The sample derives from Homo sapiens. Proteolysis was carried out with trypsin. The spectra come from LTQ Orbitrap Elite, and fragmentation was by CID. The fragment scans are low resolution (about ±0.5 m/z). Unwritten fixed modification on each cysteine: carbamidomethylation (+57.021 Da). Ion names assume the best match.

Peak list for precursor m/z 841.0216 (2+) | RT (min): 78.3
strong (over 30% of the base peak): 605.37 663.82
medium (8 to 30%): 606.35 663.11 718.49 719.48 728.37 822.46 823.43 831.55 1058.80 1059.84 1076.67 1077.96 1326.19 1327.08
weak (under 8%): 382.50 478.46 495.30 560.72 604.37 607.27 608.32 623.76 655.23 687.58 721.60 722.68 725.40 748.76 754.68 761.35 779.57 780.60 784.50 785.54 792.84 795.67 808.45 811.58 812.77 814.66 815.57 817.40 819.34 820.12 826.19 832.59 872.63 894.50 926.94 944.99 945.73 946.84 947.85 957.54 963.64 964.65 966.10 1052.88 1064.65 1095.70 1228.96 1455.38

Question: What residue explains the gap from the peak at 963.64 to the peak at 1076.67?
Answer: The observed gap, 113.03, agrees with the residue mass of leucine or isoleucine (L/I), 113.08.

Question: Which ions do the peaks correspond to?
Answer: {"y5": 605.37, "y5 13C": 606.35, "y12++": 663.82, "y6": 718.49, "y13++": 728.37, "y14++": 784.50, "a8": 822.46, "y7": 831.55, "b9-H2O": 945.73, "b9": 963.64, "b9 13C": 964.65, "y9": 1058.80, "y9 13C": 1059.84, "b10": 1076.67}

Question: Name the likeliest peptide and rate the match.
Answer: ILEPGLNILIPVLDR(+6)
Conf.: 0.99
Alternatives: none in contention

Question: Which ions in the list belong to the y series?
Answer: y5, y6, y7, y9, y12, y13 and y14.

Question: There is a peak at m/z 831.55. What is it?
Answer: m/z 831.55 is identified as y7, representing the last 7 residues (LIPVLDR), charge 1+.

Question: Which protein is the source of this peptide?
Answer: Stomatin-like protein 2, mitochondrial (STOML2, Q9UJZ1), residues 58 to 72.

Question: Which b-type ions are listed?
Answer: b9 and b10.